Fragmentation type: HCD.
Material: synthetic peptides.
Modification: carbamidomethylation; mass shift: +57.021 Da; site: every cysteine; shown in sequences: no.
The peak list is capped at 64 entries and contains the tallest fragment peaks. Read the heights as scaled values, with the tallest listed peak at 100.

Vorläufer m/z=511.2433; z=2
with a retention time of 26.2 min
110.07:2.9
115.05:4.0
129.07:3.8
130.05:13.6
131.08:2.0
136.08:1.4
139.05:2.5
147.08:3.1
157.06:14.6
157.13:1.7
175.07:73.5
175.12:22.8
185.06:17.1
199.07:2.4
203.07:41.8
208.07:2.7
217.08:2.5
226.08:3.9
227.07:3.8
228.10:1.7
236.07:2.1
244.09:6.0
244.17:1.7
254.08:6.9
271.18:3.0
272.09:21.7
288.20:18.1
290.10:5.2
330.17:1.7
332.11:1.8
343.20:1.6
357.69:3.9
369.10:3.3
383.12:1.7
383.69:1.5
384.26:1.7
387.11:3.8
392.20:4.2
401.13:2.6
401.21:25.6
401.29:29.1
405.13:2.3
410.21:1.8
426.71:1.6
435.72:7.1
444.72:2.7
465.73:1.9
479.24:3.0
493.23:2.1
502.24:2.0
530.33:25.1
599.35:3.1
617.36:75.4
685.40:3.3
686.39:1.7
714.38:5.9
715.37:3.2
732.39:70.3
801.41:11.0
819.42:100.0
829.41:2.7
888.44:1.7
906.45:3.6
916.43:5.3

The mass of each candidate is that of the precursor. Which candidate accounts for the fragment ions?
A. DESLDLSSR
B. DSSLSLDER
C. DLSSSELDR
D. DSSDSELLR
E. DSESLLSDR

D. A count of matched b and y ions gives 3 for A, 7 for B, 2 for C, 12 for D and 6 for E.

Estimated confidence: confident
Fragment matches:
819.42  y7
617.36  y5
175.07  a2
732.39  y6
203.07  b2
401.29  y3
401.21  y7-H2O(2+)
530.33  y4
175.12  y1
272.09  b3-H2O
288.20  y2
185.06  b2-H2O
801.41  y7-H2O
714.38  y6-H2O
290.10  b3
357.69  y6-H2O(2+)
387.11  b4-H2O
906.45  y8
599.35  y5-H2O
271.18  y2-NH3
444.72  y8-H2O(2+)
217.08  int. SE
199.07  int. SE-H2O
405.13  b4
410.21  y7(2+)
332.11  int. DSE
330.17  int. SEL
384.26  y3-NH3
888.44  y8-H2O